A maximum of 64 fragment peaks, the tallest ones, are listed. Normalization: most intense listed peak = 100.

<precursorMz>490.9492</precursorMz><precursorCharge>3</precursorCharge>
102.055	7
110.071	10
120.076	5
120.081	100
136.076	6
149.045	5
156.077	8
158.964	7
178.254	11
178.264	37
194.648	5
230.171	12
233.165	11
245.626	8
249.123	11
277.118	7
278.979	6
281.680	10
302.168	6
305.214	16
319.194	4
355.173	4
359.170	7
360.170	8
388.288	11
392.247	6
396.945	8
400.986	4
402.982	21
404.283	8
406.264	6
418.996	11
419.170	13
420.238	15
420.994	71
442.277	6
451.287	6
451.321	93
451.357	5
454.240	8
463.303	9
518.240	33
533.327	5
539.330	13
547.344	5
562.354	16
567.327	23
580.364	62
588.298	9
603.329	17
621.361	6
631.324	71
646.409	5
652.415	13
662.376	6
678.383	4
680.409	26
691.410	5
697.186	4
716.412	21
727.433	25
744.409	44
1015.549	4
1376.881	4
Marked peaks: 451.32: y1; 580.36: y2; 727.43: y3; 419.17: b3; 518.24: b4; 631.32: b5; 744.41: b6; 562.35: y2-H2O; 281.68: y2-H2O++; 355.17: b3-CH4SO; 454.24: b4-CH4SO; 567.33: b5-CH4SO; 680.41: b6-CH4SO; 603.33: a5; 716.41: a6; 249.12: internal FE-CO; 277.12: internal FE; 102.06: imm. E; 120.08: imm. F; 305.21: whole tag
Best hit: M[+15.9949]RDVILFEK[+304.2071] (confidence 99%)
Modifications: oxidation on M1 and a TMTpro tag on K9
Molecular formula: C60[13C]7H112N14[15N]2O18S
Monoisotopic mass: 1469.8237 Da
Mass error: +1.4 ppm
Intensity explained: 59%
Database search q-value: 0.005
Protein's organism: Mus musculus
Order not fixed by the main ion series: M1-D3

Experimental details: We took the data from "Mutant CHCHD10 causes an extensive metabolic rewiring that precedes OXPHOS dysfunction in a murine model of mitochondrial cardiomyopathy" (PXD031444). Source organism: Mus musculus. Cleaved with trypsin. Spectra were acquired by HCD fragmentation; the instrument was Orbitrap Fusion Lumos.